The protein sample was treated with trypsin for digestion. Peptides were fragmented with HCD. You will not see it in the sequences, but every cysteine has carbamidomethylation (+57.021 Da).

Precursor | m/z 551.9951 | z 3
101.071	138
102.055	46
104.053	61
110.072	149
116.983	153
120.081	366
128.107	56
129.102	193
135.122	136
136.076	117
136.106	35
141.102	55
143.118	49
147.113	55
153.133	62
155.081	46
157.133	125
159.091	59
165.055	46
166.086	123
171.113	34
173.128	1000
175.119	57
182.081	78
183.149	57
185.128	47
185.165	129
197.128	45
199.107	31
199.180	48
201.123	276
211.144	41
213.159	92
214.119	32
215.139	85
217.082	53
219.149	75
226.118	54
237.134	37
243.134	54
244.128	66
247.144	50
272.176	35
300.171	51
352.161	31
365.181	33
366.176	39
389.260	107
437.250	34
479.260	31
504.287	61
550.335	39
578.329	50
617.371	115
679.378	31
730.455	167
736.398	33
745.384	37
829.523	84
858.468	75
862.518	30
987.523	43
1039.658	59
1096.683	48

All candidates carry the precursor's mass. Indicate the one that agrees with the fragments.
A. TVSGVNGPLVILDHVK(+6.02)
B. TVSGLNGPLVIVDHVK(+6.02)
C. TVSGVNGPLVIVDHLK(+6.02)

The peptide is TVSGVNGPLVILDHVK(+6.02) (A).

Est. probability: 0.99
Peak identities:
153.133	y(1)
389.260	y(3)
504.287	y(4)
617.371	y(5)
730.455	y(6)
829.523	y(7)
1039.658	y(9)
1096.683	y(10)
201.123	b(2)
135.122	y(1)-H2O
136.106	y(1)-NH3
173.128	a(2)
226.118	internal VSG-H2O
244.128	internal VSG
352.161	internal DHV
366.176	internal LDH
479.260	internal ILDH
110.072	imm. H